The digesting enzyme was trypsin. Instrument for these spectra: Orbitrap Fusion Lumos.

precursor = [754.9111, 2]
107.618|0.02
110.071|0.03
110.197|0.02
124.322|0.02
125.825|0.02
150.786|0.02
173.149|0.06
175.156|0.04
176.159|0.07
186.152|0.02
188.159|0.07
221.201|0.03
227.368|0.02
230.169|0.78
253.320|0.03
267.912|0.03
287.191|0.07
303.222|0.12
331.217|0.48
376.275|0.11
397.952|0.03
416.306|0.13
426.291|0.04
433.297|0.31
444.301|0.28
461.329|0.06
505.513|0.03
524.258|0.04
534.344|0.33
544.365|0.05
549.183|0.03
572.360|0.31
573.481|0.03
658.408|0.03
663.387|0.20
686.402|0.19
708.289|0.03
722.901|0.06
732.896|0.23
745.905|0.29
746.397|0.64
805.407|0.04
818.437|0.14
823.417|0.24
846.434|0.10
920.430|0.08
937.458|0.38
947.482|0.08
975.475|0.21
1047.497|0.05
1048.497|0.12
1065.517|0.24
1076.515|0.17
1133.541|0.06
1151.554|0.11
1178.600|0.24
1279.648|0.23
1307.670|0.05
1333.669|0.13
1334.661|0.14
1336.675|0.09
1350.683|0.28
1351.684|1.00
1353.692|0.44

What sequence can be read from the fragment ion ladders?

Charge 2+ and m/z 754.9111 put the neutral mass of the precursor at 1507.808 Da.

y-ion ladder, read starting at the C-terminus, from H2O plus a proton (19.018):
y1 376.275: +357.257 = K(+229.16)
y2 433.297: +57.022 = G
y3 534.344: +101.047 = T
y4 663.387: +129.043 = E
y5 823.417: +160.030 = C(+57.02)
y6 937.458: +114.041 = N
y7 1065.517: +128.059 = Q
y8 1178.600: +113.083 = L/I
From the final y ion to the full peptide (MH+): 330.21 = T with the terminal +229.16

b ladder, read from the N-terminal end, beginning with a proton (1.007):
b1 331.217: +330.210 = T with the terminal +229.16
b2 444.301: +113.084 = L/I
b3 572.360: +128.059 = Q
b4 686.402: +114.042 = N
b5 846.434: +160.032 = C(+57.02)
b6 975.475: +129.041 = E
b7 1076.515: +101.040 = T
b8 1133.541: +57.026 = G
From the last b ion up to MH+ less water: 357.26 = K(+229.16)

The peptide comes out as (tmt)-TLQNC(cam)ETGK(tmt), calculated mass 1507.807 Da. The ladders do not distinguish L from I.

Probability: 99%
Interpreted peaks:
cleaved tag: 230.169
a1: 303.222
b1: 331.217
y1: 376.275
a2: 416.306
b2-H2O: 426.291
y2: 433.297
b2: 444.301
y7-H2O++: 524.258
y3: 534.344
a3: 544.365
b3: 572.360
a4: 658.408
y4: 663.387
b4: 686.402
prec-H2O++: 745.905
prec-NH3++: 746.397
y5-H2O: 805.407
a5: 818.437
y5: 823.417
b5: 846.434
y6-NH3: 920.430
y6: 937.458
a6: 947.482
b6: 975.475
y7-H2O: 1047.497
y7-NH3: 1048.497
y7: 1065.517
b7: 1076.515
b8: 1133.541
y8: 1178.600